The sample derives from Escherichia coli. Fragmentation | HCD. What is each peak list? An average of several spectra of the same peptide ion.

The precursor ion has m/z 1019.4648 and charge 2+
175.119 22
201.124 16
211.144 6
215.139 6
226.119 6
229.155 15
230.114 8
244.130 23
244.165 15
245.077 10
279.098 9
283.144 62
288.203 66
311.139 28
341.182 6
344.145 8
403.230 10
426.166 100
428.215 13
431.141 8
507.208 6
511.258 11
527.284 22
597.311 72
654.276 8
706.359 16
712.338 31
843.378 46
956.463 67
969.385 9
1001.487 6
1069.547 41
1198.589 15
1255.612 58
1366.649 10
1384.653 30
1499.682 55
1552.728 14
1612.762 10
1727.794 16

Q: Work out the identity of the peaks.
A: 175.119 [y1 +R], 288.203 [y2 +L], 403.230 [y3 +D], 597.311 [y5 +GH], 712.338 [y6 +D], 843.378 [y7 +M], 956.463 [y8 +L], 1069.547 [y9 +I], 1198.589 [y10 +E], 1255.612 [y11 +G], 1384.653 [y12 +E], 1499.682 [y13 +D], 1612.762 [y14 +I], 1727.794 [y15 +D], 311.139 [b2 +FY], 426.166 [b3 +D], 654.276 [b5 +ID], 969.385 [b8 +EGE], 1366.649 [y12-H2O], 283.144 [a2], 245.077 [int. DE], 279.098 [int. YD], 344.145 [int. DID], 431.141 [int. DEGE], 507.208 [int. YDID]

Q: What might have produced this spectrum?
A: FYDIDEGEILMDGHDLR (near certain)

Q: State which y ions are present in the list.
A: y1, y2, y3, y5, y6, y7, y8, y9, y10, y11, y12, y13, y14 and y15.

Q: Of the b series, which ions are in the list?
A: b2, b3, b5 and b8.